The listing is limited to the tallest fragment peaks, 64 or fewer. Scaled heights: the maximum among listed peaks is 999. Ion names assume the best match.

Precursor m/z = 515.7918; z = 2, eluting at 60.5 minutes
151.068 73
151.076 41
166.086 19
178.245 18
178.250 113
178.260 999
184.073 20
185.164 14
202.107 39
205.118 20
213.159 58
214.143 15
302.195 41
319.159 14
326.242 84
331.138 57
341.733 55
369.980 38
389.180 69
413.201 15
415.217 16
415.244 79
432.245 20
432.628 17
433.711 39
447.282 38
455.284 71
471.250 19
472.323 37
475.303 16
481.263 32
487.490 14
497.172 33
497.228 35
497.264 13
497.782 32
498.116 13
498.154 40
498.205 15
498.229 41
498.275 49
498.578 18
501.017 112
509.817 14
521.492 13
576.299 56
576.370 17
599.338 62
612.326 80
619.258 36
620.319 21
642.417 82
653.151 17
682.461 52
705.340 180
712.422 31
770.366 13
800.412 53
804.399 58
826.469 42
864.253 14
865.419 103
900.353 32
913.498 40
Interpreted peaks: y(2) +SV = 205.118 | y(3) +N = 319.159 | y(4) +I = 432.245 | y(6) +GS = 576.299 | y(7) +E = 705.340 | b(2) +VL = 213.159 | b(3) +I = 326.242 | b(4) +E = 455.284 | b(6) +GS = 599.338 | b(7) +I = 712.422 | b(8) +N = 826.469 | b(9) +S = 913.498 | y(4)-17 = 415.217 | y(8)-18 = 800.412 | a(2) = 185.164
Plausible peptides:
1. VLIEGSINSV 99%
Chemical formula: C45H79N11O16
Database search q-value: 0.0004

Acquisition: This one is from Homo sapiens. Conditions of this sample: material: brain tumor tissue; clinical group: medulloblastoma; extract: HLA class I immunoprecipitation (W6/32). No protease digestion was performed before the peptides were measured. Acquisition details: instrument Orbitrap Fusion Lumos, fragmentation CID.